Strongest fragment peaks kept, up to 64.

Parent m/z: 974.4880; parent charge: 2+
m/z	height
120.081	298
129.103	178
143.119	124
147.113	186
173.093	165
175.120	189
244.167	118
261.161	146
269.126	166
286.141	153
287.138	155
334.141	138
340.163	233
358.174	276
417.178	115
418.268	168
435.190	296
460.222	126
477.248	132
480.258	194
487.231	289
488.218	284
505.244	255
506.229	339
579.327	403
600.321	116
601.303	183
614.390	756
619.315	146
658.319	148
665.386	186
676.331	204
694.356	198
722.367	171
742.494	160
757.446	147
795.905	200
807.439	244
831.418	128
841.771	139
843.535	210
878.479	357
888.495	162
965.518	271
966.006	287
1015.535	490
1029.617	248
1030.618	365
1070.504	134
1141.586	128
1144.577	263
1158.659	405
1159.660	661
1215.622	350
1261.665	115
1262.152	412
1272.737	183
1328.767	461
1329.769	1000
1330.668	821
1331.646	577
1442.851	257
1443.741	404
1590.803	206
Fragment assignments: y1 (175.12), y4 (480.26), y5 (579.33), y6 (694.36), y7 (807.44), y8 (878.48), y9 (1015.54), y10 (1144.58), y11 (1215.62), y13 (1443.74), y13++ (722.37), y14 (1590.80), y14++ (795.91), y15++ (831.42), b4 (287.14), b5 (358.17), b6 (505.24), b11 (1070.50), b4-H2O (269.13), b5-H2O (340.16), b6-H2O (487.23), b7-H2O (600.32), b14-H2O++ (676.33), a6 (477.25), int. DVA (286.14), F immonium (120.08)
Rank 1: GGTAAFIDAEHALDVAYAR
Conf.: 0.99
Other candidates: n/a
Elemental formula: C86H130N24O28; Calculated monoisotopic mass: 1946.9486 Da; Precursor mass error: +6.6 ppm; Cleavages seen: 12 of 18; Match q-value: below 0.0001; Source protein: Protein RecA (recA, P62214); Position in protein: 94-112
Likely interfering peptide: ATFDALGIEWTKPVGTIK (2+, m/z 974.04): y1 (147.11), b2 (173.09), y4 (418.27), b4 (435.19), b5 (506.23), y6 (614.39), b6 (619.32), y8 (843.54), y9 (1029.62), y10 (1158.66), y12 (1328.77)

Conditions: Organisms in this study: Nitratidesulfovibrio vulgaris str. Hildenborough and Methanococcus maripaludis S2. Digestion of the proteins employed trypsin. The peptide ions were fragmented by HCD; the mass spectrometer was Orbitrap Exploris 480.